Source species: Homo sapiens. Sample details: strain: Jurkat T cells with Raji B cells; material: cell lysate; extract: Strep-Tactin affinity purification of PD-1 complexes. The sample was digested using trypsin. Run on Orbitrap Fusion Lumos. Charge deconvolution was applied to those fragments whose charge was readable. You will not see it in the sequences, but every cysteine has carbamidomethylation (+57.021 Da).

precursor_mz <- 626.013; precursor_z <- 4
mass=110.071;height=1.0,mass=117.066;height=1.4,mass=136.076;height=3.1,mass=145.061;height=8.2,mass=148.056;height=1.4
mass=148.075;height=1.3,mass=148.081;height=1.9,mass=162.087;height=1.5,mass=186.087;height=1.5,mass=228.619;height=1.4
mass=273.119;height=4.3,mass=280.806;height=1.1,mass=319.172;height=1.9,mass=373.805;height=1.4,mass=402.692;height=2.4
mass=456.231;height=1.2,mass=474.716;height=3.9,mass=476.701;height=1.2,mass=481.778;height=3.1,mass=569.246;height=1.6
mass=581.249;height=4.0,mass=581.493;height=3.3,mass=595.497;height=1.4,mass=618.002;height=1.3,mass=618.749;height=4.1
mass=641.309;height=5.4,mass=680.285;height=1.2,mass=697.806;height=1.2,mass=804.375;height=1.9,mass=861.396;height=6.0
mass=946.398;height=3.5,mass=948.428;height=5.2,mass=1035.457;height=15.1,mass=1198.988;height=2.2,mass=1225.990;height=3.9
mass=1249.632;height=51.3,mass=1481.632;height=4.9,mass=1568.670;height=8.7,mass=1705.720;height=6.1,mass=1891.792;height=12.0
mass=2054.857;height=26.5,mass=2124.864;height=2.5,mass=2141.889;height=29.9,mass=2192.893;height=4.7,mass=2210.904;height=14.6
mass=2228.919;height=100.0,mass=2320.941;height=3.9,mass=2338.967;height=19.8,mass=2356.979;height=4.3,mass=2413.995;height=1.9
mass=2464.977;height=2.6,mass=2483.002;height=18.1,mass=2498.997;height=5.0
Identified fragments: imm. H at 110.071, a_2 at 117.066, imm. Y at 136.076, b_2 at 145.061, internal GQ at 186.087, y_4²⁺ at 228.619, b_3 at 273.119, y_3 at 319.172, y_7²⁺ at 402.692, y_4 at 456.231, y_9²⁺ at 474.716, y_17³⁺ at 569.246, y_6 at 641.309, y_14²⁺ at 697.806, y_7 at 804.375, y_8 at 861.396, y_19²⁺ at 946.398, y_9 at 948.428, y_10 at 1035.457, y_24-NH3²⁺ at 1198.988, y_15 at 1481.632, y_16 at 1568.670, y_17 at 1705.720, y_19 at 1891.792, y_20 at 2054.857, y_21-NH3 at 2124.864, y_21 at 2141.889, y_22-H2O at 2210.904, y_22 at 2228.919, y_23-H2O at 2338.967, y_23 at 2356.979, y_24 at 2413.995
Possible peptides:
#1 SGQSSYGQ(+0.98)HSSGSSQSSGYGQHGSR, probability 0.95
Modified residues: deamidation on Q8
Calculated mass: 2500.0235 Da
Matched intensity: 72%
Backbone bonds with an ion: 17 of 24
Protein match: Filaggrin-2 (FLG2, Q5D862)
Measured neutral mass: 2500.023 Da
Order not fixed by the main ion series: G7-Q8, G12-Q15, G20-Q21, G23-R25